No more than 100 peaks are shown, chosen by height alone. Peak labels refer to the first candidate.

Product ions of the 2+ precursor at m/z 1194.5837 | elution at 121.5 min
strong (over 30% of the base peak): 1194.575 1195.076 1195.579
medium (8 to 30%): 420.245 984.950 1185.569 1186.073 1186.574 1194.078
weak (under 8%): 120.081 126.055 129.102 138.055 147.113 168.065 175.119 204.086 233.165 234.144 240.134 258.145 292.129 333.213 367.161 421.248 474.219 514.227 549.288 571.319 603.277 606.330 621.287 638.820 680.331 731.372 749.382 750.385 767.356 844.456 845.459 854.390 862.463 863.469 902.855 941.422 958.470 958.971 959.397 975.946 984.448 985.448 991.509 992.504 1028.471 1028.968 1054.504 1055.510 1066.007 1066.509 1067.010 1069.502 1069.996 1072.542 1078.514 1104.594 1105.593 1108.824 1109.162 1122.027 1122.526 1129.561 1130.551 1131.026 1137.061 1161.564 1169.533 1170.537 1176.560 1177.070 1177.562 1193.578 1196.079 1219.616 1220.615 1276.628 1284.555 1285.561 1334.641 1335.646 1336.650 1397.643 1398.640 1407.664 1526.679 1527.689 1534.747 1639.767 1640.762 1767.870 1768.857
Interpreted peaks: y_1 +K = 147.113 | y_2 +S = 234.144 | y_3 +V = 333.213 | y_4 +S = 420.245 | y_5 +E = 549.288 | y_6 +M = 680.331 | y_7 +S = 767.356 | y_8 +S = 854.390 | y_9 +S = 941.422 | y_10 +L = 1054.504 | y_11 +D = 1169.533 | y_12 +D = 1284.555 | y_13 +I = 1397.643 | y_14 +E = 1526.679 | y_15 +L = 1639.767 | y_16 +K = 1767.870 | y_19^2 +SEF = 1066.007 | b_2 +EK = 258.145 | b_4 +SE = 474.219 | b_5 +F = 621.287 | b_6 +K = 749.382 | b_7 +L = 862.463 | b_8 +E = 991.509 | b_9 +I = 1104.594 | b_10 +D = 1219.616 | b_11 +D = 1334.641 | b_13 +LS = 1534.747 | b_18^2 = 1028.471 | y_1-H2O = 129.102 | b_2-H2O = 240.134 | b_5-H2O = 603.277 | b_6-H2O = 731.372 | b_7-H2O = 844.456 | b_17-H2O^2 = 975.946 | b_19-NH3^2 = 1069.502 | precursor-H2O^2 = 1185.569 | precursor^2 = 1194.575 | imm. F = 120.081 | y_4 isotope = 421.248 | b_6 isotope = 750.385 | b_7-H2O isotope = 845.459 | b_7 isotope = 863.469 | b_8 isotope = 992.504 | b_18^2 isotope = 1028.968 | y_10 isotope = 1055.510 | b_19-NH3^2 isotope = 1069.996 | b_9 isotope = 1105.593 | y_11 isotope = 1170.537 | precursor-H2O^2 isotope = 1186.073 | precursor-H2O^2 2nd isotope = 1186.574 | precursor^2 isotope = 1195.076 | precursor^2 2nd isotope = 1195.579 | precursor^2 3rd isotope = 1196.079 | b_10 isotope = 1220.615 | y_12 isotope = 1285.561 | b_11 isotope = 1335.646 | b_11 2nd isotope = 1336.650 | y_13 isotope = 1398.640 | y_14 isotope = 1527.689 | y_15 isotope = 1640.762
Peptide: EKSEFKLEIDDLSSSMESVSK
Estimated probability: 99%
Mods: none
Formula: C101H166N24O40S
Error: +4.8 ppm
Intensity explained: 82%
Protein's organism: Homo sapiens
Measured neutral mass: 2387.153 Da
Probable second peptide in the scan: LFPNSLDQTDMHGDSEYNIMFGPDIC[Carbamidomethyl]GPGTKK [z=3] - y_10 = 1072.542 | y_11 = 1129.561 | y_12 = 1276.628 | y_13 = 1407.664

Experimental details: The sample was sourced from Homo sapiens. Conditions of this sample: method: strong cation exchange fractionation; extract: strong cation exchange peptide fraction; fraction: SCX fraction 5. Digested with trypsin. Peptides were fragmented with HCD.